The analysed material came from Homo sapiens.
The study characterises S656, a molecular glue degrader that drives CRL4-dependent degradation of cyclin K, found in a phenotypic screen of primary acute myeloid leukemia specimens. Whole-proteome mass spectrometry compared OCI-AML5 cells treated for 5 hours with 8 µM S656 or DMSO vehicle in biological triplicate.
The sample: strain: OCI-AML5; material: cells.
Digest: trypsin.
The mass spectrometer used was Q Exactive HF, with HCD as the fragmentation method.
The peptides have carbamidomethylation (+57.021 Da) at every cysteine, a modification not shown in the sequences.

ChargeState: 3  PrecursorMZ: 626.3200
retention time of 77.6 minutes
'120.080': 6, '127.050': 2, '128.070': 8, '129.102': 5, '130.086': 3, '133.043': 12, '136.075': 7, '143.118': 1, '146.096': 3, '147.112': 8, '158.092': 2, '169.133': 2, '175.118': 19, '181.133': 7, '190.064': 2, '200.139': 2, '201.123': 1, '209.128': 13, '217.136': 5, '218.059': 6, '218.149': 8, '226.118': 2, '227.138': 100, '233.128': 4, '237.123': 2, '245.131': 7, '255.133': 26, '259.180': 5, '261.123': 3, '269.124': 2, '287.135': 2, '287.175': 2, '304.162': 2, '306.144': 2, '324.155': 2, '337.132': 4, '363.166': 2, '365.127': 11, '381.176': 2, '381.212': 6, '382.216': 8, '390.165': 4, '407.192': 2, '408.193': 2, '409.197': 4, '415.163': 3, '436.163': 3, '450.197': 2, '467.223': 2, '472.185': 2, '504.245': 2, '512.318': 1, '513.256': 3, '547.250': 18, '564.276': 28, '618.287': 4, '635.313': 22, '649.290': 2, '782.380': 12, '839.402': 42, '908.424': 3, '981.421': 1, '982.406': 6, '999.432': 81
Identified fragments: 147.112 (y1 +K), 649.290 (b5), 129.102 (y1-H2O), 130.086 (y1-NH3), 408.193 (b7-H2O++), 120.080 (immonium F)
Putative peptide: [Delta:H(2)C(2)]-LEHENPSDPQTPLVFK, 25% / VWANKAKGETASEGTEAK, 15%
Different peptides fit this precursor.
Precursor neutral mass: 1875.938 Da